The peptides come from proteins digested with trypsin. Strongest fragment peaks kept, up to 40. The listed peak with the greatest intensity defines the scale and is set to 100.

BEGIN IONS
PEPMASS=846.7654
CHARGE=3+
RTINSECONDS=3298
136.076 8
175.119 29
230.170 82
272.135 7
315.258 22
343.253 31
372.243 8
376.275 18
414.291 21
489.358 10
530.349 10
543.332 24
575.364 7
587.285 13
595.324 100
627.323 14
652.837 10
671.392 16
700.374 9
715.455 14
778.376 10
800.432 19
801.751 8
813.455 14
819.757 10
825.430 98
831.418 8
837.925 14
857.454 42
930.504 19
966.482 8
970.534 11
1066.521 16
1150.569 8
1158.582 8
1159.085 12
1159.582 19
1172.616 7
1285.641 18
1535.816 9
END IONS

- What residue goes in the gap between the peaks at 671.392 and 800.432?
  Measured gap 129.040 versus residue mass 129.043: a match to glutamate (E).

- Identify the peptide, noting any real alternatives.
  (tmt)-IAEQEGIAEDGYRLIM(ox)NTNR (confidence 0.99)

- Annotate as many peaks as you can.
  175.119  y1+
627.323  y10++
343.253  b1+
414.291  b2+
543.332  b3+
671.392  b4+
800.432  b5+
857.454  b6+
970.534  b7+
1285.641  b10+
831.418  b13++
272.135  y2-NH3+
587.285  y5-CH4SO+
700.374  y6-CH4SO+
813.455  y7-CH4SO+
595.324  y10-CH4SO++
1066.521  b17-NH3++
315.258  a1+
825.430  parent-CH4SO+++
136.076  immonium Y
230.170  cleaved tag

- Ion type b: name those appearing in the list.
  b1, b2, b3, b4, b5, b6, b7, b10 and b13.

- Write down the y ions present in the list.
  y1 and y10.